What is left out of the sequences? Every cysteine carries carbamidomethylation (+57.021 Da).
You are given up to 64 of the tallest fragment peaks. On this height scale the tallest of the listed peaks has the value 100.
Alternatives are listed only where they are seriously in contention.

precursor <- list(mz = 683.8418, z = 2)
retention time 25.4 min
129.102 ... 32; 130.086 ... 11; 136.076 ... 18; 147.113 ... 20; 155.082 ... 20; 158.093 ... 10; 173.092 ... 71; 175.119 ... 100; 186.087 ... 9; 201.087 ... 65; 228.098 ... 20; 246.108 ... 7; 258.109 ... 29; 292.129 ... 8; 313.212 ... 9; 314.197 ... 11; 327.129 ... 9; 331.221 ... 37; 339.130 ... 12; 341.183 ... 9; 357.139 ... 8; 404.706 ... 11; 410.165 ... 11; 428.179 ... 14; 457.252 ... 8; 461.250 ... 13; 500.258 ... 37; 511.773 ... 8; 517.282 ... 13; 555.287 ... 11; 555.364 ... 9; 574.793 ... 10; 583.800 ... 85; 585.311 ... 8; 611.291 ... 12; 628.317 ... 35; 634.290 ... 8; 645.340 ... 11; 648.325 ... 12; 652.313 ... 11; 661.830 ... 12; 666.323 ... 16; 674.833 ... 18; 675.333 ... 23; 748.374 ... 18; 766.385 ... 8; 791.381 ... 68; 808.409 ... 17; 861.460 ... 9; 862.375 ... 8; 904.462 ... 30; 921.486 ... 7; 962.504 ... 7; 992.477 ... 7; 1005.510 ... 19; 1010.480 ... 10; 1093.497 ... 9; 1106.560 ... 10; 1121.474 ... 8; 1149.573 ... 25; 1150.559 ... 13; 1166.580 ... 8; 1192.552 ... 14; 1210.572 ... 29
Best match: no confident match

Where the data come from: The peptides come from proteins digested with trypsin. Instrument used: Q Exactive. Fragmentation used: HCD.